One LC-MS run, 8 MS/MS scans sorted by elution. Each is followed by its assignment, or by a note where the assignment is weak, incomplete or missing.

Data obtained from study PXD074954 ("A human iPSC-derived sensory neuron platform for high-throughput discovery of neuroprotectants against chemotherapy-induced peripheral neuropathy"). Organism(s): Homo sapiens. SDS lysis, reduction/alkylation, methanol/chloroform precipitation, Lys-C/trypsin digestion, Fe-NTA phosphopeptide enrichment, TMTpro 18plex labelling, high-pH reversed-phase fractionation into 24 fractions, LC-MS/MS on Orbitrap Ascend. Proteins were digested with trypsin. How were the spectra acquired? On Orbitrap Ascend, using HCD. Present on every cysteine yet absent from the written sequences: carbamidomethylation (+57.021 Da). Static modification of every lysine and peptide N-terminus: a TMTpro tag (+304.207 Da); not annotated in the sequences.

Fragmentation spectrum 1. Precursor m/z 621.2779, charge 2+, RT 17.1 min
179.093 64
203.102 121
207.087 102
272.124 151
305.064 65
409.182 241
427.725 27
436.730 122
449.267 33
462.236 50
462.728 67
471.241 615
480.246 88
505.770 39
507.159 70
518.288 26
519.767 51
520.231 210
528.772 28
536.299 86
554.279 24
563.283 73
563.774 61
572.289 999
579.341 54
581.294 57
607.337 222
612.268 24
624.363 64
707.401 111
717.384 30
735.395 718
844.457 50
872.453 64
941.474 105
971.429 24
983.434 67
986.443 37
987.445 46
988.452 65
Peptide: GSSAQHS(+79.97)PS
Confidence: 99%
Mass error: +0.2 ppm
Neutral mass: 1240.541 Da
Assignments:
y2	203.102
y4	507.159
b2	449.267
b3	536.299
b4	607.337
b5	735.395
b6	872.453
b6^2	436.730
b7^2	520.231
y3-H3PO4	272.124
y4-H3PO4	409.182
b3-H2O	518.288
b5-H2O	717.384
b6-H2O^2	427.725
b7-H3PO4	941.474
b7-H3PO4^2	471.241
b8-H3PO4^2	519.767
a4	579.341
a5	707.401
a6	844.457
precursor-H3PO4^2	572.289
precursor-H2O^2	612.268
internal HS(+79.97)	305.064

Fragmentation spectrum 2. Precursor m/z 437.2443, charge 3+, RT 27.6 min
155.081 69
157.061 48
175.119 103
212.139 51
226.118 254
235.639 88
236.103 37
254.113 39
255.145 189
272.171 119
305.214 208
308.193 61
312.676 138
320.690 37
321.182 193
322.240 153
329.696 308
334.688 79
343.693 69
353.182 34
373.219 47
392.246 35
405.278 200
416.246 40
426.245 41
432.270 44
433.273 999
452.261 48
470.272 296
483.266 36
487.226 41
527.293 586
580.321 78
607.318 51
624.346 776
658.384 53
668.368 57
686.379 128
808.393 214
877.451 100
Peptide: QPSS(-18.01)PGPTPR
Confidence: 45%
Could also be: QPS(-18.01)SPGPTPR - 45%
Localization is not certain.
Neutral mass: 1308.711 Da
Assignments (top candidate):
y1	175.119
y2	272.171
y3	373.219
y4	470.272
y4^2	235.639
y5	527.293
y6	624.346
y6^2	312.676
y9	877.451
b1	433.273
b4	686.379
y2-NH3	255.145
y4-H2O	452.261
y6-NH3	607.318
b4-H2O	668.368
a1	405.278
a4	658.384
internal PG	155.081
internal SS(-18.01)	157.061
internal PSS(-18.01)-H2O	236.103
internal PSS(-18.01)	254.113
internal PGPT	353.182
cleaved tag	305.214

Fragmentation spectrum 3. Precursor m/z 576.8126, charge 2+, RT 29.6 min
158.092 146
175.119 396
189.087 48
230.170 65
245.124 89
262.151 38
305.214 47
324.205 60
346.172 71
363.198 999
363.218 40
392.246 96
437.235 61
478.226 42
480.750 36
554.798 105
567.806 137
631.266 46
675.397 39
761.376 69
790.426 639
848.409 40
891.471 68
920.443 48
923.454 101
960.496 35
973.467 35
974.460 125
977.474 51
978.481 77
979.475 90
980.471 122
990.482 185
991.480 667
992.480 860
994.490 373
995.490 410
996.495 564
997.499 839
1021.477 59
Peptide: SLS(-18.01)TDTSR
Confidence: 60%
Could also be: SLST(-18.01)DTSR - 30%
Localization is not certain.
Neutral mass: 1151.611 Da
Assignments (top candidate):
y1	175.119
y2	262.151
y3	363.198
y4	478.226
y7	761.376
b1	392.246
b4	675.397
b5	790.426
b6	891.471
y1-NH3	158.092
y2-NH3	245.124
y3-NH3	346.172
y6-NH3	631.266
b7-H2O	960.496
precursor-H2O^2	567.806
cleaved tag	305.214

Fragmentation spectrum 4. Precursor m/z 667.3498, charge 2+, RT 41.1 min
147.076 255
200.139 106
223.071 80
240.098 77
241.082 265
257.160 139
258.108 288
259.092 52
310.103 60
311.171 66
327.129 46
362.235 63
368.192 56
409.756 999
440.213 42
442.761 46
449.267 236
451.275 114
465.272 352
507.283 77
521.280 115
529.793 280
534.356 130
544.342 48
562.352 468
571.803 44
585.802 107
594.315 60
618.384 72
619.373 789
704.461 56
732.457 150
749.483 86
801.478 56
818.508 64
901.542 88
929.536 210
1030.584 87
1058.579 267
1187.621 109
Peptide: GSLGIS(-18.01)QEEQ
Confidence: 90%
Mass error: +0.3 ppm
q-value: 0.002
Neutral mass: 1332.685 Da
Assignments:
y1	147.076
b1	362.235
b2	449.267
b3	562.352
b4	619.373
b5	732.457
b6	801.478
b7	929.536
b8	1058.579
b9	1187.621
y2-H2O	258.108
y2-NH3	259.092
b3-H2O	544.342
a3	534.356
a5	704.461
a7	901.542
a8	1030.584
internal IS(-18.01)Q	311.171
internal S(-18.01)QE	327.129
internal GIS(-18.01)Q	368.192
internal IS(-18.01)QE	440.213

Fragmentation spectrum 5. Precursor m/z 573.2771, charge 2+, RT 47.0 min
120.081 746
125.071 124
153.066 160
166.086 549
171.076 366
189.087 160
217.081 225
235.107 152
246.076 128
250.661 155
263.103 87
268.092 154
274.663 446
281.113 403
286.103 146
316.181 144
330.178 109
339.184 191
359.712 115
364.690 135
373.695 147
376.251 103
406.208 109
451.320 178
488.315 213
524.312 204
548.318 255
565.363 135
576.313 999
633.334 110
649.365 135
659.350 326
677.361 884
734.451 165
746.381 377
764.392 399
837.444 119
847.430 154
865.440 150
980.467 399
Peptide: AS(-18.01)MTSTDF
Confidence: 85%
Mass error: +0.1 ppm
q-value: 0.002
Neutral mass: 1144.540 Da
Assignments:
y1	166.086
y2	281.113
b1	376.251
b3	576.313
b4	677.361
b5	764.392
b6	865.440
b7	980.467
y2-H2O	263.103
b4-H2O	659.350
b5-H2O	746.381
b6-H2O	847.430
a3	548.318
a4	649.365
a6	837.444
internal TS-H2O	171.076
internal TS	189.087
internal TD	217.081
imm(F)	120.081

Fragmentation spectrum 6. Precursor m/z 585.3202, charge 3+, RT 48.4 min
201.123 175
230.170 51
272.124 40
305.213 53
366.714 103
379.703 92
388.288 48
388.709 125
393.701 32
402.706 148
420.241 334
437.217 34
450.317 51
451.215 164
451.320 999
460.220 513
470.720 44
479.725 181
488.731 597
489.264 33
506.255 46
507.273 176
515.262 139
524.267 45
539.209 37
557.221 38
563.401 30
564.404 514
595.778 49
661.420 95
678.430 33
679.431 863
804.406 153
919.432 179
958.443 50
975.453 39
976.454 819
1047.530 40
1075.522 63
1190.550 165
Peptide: DSLS(-18.01)DDGVDLK
Confidence: 80%
Could also be: DSLSD(-18.01)DGVDLK - 5%
Localization is not certain.
Neutral mass: 1752.939 Da
Assignments (top candidate):
y1	451.320
y2	564.404
y3	679.431
b1	420.241
b2	507.273
b5	804.406
b6	919.432
b7	976.454
b8	1075.522
b9	1190.550
y3-H2O	661.420
b2-H2O	489.264
b7-H2O	958.443
a8	1047.530
internal SL	201.123
internal DGV	272.124
cleaved tag	305.213

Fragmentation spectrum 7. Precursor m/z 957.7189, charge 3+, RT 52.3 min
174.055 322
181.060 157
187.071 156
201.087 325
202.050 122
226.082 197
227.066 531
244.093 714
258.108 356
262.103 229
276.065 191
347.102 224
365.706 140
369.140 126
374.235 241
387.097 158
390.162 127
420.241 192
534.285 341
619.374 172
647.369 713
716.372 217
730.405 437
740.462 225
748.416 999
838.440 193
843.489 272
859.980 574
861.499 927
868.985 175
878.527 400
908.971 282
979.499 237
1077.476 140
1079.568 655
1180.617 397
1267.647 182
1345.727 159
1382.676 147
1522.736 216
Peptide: no confident match
Neutral mass: 2870.135 Da

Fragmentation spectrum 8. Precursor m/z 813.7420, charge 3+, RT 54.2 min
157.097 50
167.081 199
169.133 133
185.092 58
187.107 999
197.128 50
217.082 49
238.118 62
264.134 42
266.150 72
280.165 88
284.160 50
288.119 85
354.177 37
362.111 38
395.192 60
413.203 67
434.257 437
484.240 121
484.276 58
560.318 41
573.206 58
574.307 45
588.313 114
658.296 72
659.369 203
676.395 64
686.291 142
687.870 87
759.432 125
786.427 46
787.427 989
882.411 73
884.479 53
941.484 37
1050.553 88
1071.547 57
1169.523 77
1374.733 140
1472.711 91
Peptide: EPQQPPS(+79.97)PGGLPVSEAPSLPA
Confidence: 90%
Mass error: -0.5 ppm
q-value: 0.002
Neutral mass: 2438.204 Da
Assignments:
y2	187.107
y5	484.276
b1	434.257
b3	659.369
b4	787.427
b5	884.479
b11	1472.711
b7-H3PO4	1050.553
b11-H3PO4	1374.733
a4	759.432
internal PS-CO	157.097
internal PS-H2O	167.081
internal PV-CO	169.133
internal PS	185.092
internal PV	197.128
internal SE	217.082
internal PVS-H2O	266.150
internal PVS	284.160
internal SEA	288.119
internal PQQ	354.177
internal PPS(+79.97)	362.111
internal PVSE	413.203
internal PVSEA	484.240
internal PPS(+79.97)PGG	573.206